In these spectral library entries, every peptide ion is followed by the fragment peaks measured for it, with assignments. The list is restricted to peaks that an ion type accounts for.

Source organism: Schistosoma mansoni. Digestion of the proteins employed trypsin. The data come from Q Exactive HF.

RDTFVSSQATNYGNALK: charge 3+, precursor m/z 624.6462
(129.101 18) [y1-18]; (130.086 9) [y1-17]; (136.075 16) [imm(Y)]; (147.113 18) [y1]; (157.060 12) [int(SS-18)];
(175.071 7) [int(SS)]; (216.097 17) [int(SQ)]; (243.109 4) [int(GNA)]; (260.196 7) [y2]; (331.234 12) [y3];
(373.182 6) [b3]; (492.257 5) [a4]; (502.297 22) [y5]; (520.250 100) [b4]; (591.325 43) [a5];
(619.318 91) [b5]; (665.360 29) [y6]; (678.358 8) [a6]; (688.340 31) [b6-18]; (706.350 49) [b6];
(762.380 8) [y7-17]; (775.371 13) [b7-18]; (779.403 35) [y7]; (793.382 13) [b7]; (880.448 47) [y8];
(893.448 13) [a8]; (921.441 55) [b8]; (951.484 40) [y9]; (964.484 8) [a9]; (992.484 9) [b9];
(1062.515 16) [y10-17]
P(correct): 99%

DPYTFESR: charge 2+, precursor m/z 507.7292
(74.061 2) [imm(T)]; (84.045 7) [imm(E-18)]; (88.040 6) [a1]; (102.055 2) [imm(E)]; (112.087 3) [imm(R-17)];
(120.081 8) [imm(F)]; (136.075 66) [imm(Y)]; (158.092 12) [y1-17]; (175.118 15) [y1]; (185.092 34) [a2];
(213.086 16) [b2]; (237.122 2) [int(YT-28)]; (245.124 4) [y2-17]; (262.150 26) [y2]; (265.118 2) [int(YT)];
(358.139 6) [b3-18]; (376.149 4) [b3]; (391.193 12) [y3]; (459.185 3) [b4-18]; (520.248 2) [y4-18];
(538.261 46) [y4]; (621.299 8) [y5-18]; (639.308 100) [y5]; (784.360 21) [y6-18]; (802.370 74) [y6]
P(correct): 99%